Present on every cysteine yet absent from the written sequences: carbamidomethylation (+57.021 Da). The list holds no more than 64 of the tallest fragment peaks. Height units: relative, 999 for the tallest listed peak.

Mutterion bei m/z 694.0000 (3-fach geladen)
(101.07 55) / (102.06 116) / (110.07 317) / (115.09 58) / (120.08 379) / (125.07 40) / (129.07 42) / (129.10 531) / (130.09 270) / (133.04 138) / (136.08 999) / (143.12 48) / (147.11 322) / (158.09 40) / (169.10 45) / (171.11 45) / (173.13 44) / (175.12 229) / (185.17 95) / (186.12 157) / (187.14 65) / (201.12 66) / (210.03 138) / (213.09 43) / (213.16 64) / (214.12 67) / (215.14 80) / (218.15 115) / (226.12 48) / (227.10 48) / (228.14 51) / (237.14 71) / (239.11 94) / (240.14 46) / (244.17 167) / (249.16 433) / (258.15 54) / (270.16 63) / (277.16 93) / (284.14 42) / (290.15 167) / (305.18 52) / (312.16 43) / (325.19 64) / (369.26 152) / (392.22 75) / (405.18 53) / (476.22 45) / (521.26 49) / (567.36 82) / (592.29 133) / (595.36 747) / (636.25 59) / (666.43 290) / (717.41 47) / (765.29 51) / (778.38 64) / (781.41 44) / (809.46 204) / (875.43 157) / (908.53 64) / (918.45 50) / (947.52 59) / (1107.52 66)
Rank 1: YLTLTHTCNTPWAESSAK
How sure: 0.99
Modified residues: only the fixed ones; Molecular formula: C91H138N24O30S; Calculated mass: 2078.9731 Da; Error: +2.4 ppm; Explained intensity: 46%; Cleavages seen: 9 of 17; Precursor neutral mass: 2078.978 Da
Peak labels: 136.08 -> Imm-Y | 129.10 -> y1-H2O | 249.16 -> a2 | 147.11 -> y1 | 110.07 -> Imm-H | 130.09 -> y1-NH3 | 875.43 -> y8 | 133.04 -> Imm-C(cam) | 592.29 -> y6 | 102.06 -> Imm-E | 218.15 -> y2 | 277.16 -> b2 | 392.22 -> y4 | 201.12 -> y2-NH3 | 778.38 -> y7 | 305.18 -> y3 | 521.26 -> y5

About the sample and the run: The sample material stems from Homo sapiens. Sample conditions: material: ejaculated spermatozoa. The digest was prepared with trypsin. Precursor fragmentation: HCD.